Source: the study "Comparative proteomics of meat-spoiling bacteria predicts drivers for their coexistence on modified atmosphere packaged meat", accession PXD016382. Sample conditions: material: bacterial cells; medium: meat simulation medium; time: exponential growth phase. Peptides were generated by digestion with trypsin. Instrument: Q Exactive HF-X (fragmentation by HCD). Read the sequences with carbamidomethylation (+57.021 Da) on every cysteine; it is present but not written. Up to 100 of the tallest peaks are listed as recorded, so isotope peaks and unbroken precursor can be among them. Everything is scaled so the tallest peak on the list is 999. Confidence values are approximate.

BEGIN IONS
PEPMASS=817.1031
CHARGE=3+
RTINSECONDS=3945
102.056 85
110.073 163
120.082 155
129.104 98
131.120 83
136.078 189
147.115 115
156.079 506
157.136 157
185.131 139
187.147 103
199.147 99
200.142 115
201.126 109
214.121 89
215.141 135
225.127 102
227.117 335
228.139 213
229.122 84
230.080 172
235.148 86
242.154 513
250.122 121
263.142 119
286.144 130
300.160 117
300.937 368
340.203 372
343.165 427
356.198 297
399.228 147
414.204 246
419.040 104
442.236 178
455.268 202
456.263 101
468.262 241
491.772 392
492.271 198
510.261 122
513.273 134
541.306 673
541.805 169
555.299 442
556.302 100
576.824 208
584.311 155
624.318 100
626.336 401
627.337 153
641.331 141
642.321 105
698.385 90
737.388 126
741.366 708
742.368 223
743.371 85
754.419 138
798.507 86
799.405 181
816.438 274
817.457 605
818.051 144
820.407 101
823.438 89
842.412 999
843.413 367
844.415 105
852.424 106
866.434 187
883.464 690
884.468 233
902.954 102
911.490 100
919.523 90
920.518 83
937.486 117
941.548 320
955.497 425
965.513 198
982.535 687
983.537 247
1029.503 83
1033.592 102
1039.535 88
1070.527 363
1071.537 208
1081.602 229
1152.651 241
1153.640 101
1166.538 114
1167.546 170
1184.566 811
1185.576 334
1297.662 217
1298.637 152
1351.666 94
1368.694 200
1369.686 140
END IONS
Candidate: IQNVEGLEVVAINDLTDASQLAH
Reliability: very high
Modified residues: none; Theoretical neutral mass: 2448.2496 Da; Mass error: +15.4 ppm; Explained intensity: 69%; Peptide ends: one end was not made by the enzyme; Order not shown by the fragments: I1-Q2
What each peak is: 102.056 immonium E; 110.073 immonium H; 156.079 y(1); 157.136 internal AI-CO; 185.131 internal AI; 187.147 internal LT-CO; 199.147 internal VV; 200.142 internal IN-CO; 201.126 internal VE-CO; 214.121 internal NV; 215.141 internal LT; 225.127 b(2)-NH3; 227.117 y(2); 228.139 internal IN; 229.122 internal VE; 230.080 internal ND; 242.154 b(2); 286.144 internal VEG; 300.160 internal EGL; 340.203 y(3); 343.165 internal NVE; 356.198 b(3); 399.228 internal VEGL; 414.204 internal AIND; 455.268 b(4); 468.262 y(4); 555.299 y(5); 556.302 y(5) iso1; 584.311 b(5); 626.336 y(6); 627.337 y(6) iso1; 641.331 b(6); 737.388 b(7)-NH3; 741.366 y(7); 742.368 y(7) iso1; 743.371 y(7) iso2; 754.419 b(7); 842.412 y(8); 843.413 y(8) iso1; 844.415 y(8) iso2; 866.434 b(8)-NH3; 883.464 b(8); 884.468 b(8) iso1; 937.486 y(9)-H2O; 955.497 y(9); 965.513 b(9)-NH3; 982.535 b(9); 983.537 b(9) iso1; 1070.527 y(10); 1071.537 y(10) iso1; 1081.602 b(10); 1152.651 b(11); 1167.546 y(11)-NH3; 1184.566 y(11); 1185.576 y(11) iso1; 1297.662 y(12); 1351.666 y(13)-NH3; 1368.694 y(13); 1369.686 y(13) iso1